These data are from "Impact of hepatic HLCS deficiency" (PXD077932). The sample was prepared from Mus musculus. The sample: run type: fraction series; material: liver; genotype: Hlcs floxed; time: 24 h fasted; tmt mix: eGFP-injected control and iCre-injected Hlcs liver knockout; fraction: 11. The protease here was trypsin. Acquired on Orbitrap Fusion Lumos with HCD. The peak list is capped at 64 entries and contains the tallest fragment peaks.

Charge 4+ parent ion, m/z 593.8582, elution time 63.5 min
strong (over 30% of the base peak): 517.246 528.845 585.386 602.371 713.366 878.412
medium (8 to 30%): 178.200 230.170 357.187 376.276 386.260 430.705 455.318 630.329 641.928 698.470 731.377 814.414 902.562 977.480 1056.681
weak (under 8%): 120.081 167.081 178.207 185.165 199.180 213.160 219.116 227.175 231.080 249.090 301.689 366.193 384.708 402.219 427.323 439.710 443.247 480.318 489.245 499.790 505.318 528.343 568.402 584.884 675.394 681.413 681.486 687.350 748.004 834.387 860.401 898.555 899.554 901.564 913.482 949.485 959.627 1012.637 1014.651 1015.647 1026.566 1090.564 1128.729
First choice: [TMT6plex]-GDDITM[Oxidation]VLILPK[TMT6plex]PEK[TMT6plex] - 0.99
Chemical formula: C99[13C]12H189N20[15N]3O30S
Precursor error: +1.3 ppm
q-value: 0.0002
Source protein: Antithrombin-III (Serpinc1, P32261)
Protein positions: 309-323
Species: Mus musculus
Annotation:
y5^2+ 528.845
y3 602.371
b3 517.246
b5-H2O 713.366
b6 878.412
y6^2+ 585.386
y7^2+ 641.928
b4 630.329
b7 977.480
b5 731.377
y8^2+ 698.470
intact tag 230.170
y5 1056.681
y1 376.276
b6-CH4SO 814.414
PK[TMT6plex] internal 455.318
b8 1090.564
LI-CO internal 199.180
y4^2+ 480.318
LPK[TMT6plex] internal 568.402
b7-CH4SO 913.482
LI internal 227.175
a7 949.485
b8-CH4SO 1026.566
y9^2+ 748.004
VL internal 213.160
b6-H2O 860.401
y3^2+ 301.689
y2 505.318
b2 402.219
ILPK[TMT6plex] internal 681.486
TM[Oxidation]-H2O internal 231.080
y4 959.627
a3 489.245
PK[TMT6plex]-CO internal 427.323
VL-CO internal 185.165
PK[TMT6plex]PE internal 681.413
TM[Oxidation] internal 249.090